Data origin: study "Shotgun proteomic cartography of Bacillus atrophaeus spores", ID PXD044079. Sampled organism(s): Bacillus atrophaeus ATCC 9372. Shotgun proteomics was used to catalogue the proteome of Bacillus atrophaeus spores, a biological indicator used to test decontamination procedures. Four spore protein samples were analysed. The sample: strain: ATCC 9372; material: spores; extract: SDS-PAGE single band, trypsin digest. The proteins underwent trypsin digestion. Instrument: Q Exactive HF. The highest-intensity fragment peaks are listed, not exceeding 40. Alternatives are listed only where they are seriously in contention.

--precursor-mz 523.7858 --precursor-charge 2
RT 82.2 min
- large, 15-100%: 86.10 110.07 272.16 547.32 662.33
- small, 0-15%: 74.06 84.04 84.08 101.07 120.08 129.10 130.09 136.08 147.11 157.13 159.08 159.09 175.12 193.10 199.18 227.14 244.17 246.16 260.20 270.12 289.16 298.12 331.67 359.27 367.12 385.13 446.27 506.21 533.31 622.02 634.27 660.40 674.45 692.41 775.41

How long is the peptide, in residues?
9 amino acid residues.

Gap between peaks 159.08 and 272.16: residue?
Gap of 113.08 observed, consistent with residue mass 113.08 for leucine or isoleucine (L/I).

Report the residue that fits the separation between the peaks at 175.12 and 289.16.
Subtraction gives 114.04, which matches the residue mass of asparagine (N) (114.04).

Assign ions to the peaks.
175.12  y1 +R
289.16  y2 +N
662.33  y5 +PFE
331.67  y5^2+
775.41  y6 +I
159.08  b2 +SA
272.16  b3 +L
244.17  a3
84.04  Imm-E-18
86.10  Imm-L/I
120.08  Imm-F

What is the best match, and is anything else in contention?
* SALIPFENR - almost certain